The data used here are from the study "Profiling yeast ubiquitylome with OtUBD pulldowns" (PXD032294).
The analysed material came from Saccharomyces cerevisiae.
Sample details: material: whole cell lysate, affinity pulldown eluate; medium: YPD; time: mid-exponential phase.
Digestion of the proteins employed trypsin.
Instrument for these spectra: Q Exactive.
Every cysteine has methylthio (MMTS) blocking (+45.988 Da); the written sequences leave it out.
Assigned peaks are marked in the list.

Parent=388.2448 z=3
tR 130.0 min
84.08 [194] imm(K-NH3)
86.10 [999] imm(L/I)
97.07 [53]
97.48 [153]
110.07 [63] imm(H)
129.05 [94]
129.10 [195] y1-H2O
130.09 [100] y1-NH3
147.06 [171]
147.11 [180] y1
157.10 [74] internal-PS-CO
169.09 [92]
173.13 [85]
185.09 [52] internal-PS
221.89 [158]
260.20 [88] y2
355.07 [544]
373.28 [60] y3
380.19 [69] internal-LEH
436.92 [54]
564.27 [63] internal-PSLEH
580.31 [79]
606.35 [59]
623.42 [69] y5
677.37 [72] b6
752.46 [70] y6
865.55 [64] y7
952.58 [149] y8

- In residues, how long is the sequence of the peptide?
  Residues: 10.

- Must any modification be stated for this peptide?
  No modifications to list.

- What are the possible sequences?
  LPSLEHLLLK
How sure: confident, 99%

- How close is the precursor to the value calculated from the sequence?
  The error is +0.4 ppm, given a calculated m/z of 388.2447.

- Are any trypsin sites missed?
  There are none.